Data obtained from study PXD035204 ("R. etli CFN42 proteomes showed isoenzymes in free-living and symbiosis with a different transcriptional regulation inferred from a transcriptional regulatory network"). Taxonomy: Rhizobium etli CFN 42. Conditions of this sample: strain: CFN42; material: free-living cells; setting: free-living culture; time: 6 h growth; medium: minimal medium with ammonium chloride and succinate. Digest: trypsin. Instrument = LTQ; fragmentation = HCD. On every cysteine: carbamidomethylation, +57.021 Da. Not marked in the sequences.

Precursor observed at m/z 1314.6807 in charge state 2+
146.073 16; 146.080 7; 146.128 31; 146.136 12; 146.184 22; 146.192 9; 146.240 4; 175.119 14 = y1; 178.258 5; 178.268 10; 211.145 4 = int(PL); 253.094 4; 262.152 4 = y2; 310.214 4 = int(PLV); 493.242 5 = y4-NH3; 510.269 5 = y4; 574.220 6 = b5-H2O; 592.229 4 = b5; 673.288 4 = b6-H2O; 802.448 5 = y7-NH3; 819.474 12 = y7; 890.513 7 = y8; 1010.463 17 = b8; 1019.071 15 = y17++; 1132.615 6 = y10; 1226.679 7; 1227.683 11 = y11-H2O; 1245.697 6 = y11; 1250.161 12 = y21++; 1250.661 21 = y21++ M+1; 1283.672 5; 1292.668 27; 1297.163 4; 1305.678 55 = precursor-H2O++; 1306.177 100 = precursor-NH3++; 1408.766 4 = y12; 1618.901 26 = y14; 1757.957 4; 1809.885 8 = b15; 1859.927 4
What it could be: {"ETMTEVYRPLYLNQAPLVFTSR": "very strong"}
Molecular formula: C119H186N30O35S
Calculated mass: 2627.3418 Da
Error: +1.9 ppm
Intensity explained: 68%
Bond coverage: 11 of 21
Species: Rhizobium etli
Order not shown by the fragments: T2-E5, V6-R8, P9-L10, N13-Q14, P16-V18, F19-T20